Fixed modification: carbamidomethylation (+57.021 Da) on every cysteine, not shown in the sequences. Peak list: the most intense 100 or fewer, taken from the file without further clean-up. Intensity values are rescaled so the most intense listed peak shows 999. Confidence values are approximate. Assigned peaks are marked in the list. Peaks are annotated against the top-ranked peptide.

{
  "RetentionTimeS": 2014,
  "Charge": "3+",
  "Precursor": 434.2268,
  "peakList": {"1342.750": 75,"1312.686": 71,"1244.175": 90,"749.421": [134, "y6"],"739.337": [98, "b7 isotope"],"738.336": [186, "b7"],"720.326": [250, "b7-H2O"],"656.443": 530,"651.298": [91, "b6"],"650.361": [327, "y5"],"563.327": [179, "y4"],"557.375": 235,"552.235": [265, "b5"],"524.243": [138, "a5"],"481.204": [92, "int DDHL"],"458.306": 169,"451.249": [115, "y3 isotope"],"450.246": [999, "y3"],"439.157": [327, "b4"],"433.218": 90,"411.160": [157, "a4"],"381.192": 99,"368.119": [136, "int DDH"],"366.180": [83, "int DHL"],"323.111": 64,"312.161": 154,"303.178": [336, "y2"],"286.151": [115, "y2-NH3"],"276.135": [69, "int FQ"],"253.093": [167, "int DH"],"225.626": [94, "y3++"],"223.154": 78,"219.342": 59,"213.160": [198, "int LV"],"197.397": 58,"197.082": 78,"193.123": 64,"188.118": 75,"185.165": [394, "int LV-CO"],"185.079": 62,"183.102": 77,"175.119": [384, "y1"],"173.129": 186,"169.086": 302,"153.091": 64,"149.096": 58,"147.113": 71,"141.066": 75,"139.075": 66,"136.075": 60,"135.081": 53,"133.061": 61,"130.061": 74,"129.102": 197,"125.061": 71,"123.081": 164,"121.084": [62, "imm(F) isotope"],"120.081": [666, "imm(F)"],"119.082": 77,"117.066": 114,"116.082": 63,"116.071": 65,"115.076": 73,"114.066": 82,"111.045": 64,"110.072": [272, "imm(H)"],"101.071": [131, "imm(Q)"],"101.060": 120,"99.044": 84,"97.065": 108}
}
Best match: ADDHLVSIFQR, probability 99%
PTMs: none
Monoisotopic mass: 1299.6571 Da
Matched intensity: 59%
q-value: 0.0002
Protein: PurE domain-containing protein (ANACAC_01942, B0MEE7)
Organism: Anaerostipes caccae
Neutral mass: 1299.659 Da
Order not fixed by the main ion series: A1-H4

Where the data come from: The study's record names Anaerostipes caccae and Pseudoramibacter alactolyticus. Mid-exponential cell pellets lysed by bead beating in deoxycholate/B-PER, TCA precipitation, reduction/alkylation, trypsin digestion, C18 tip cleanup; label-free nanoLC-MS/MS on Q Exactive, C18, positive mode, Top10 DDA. Conditions of this sample: material: cells; time: mid-exponential phase. Enzyme: trypsin. Peptides were fragmented with HCD and the spectra were recorded on Q Exactive.